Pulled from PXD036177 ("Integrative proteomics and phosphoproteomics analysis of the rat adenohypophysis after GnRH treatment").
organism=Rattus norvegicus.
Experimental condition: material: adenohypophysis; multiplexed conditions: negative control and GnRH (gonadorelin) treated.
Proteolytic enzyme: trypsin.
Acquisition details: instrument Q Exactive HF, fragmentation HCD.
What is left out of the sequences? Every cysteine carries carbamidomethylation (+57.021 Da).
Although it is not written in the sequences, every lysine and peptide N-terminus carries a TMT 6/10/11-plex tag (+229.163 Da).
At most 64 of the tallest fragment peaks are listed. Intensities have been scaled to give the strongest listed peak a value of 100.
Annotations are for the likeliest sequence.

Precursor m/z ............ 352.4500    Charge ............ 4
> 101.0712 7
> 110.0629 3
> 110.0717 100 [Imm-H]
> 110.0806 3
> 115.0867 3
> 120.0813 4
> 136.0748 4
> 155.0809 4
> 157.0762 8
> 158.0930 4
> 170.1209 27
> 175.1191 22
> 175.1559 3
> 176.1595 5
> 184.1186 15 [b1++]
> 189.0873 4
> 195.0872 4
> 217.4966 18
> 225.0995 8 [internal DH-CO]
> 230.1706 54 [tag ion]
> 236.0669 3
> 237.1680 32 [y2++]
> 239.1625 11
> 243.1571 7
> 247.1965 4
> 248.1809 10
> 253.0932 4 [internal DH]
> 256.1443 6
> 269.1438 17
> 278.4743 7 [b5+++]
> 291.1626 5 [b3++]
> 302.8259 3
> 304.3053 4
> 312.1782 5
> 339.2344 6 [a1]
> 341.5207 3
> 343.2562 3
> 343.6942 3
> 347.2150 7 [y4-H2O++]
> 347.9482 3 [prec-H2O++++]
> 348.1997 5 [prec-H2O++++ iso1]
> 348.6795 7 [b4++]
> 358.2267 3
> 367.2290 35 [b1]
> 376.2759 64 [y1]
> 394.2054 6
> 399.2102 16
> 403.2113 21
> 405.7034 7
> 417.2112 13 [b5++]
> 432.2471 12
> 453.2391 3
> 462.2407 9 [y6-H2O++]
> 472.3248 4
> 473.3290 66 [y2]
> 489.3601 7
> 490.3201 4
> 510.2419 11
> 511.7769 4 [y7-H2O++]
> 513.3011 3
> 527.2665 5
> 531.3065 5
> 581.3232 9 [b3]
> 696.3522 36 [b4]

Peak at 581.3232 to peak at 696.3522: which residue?
Measured gap 115.0290 versus residue mass 115.0269: a match to aspartate (D).

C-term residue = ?
Lysine [K].

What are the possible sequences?
HVDDHTPK
Probability: 0.99
Not ruled out: nothing close

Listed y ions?
y1 and y2.

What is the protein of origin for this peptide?
Tight junction protein ZO-1 (Tjp1, A0A0G2K2P5), residues 358 to 365.

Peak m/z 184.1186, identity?
m/z 184.1186 is identified as b1++, representing the first residue (H), charge 2+.

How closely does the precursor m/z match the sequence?
Since the calculated m/z is 352.4503, the error works out to -0.8 ppm.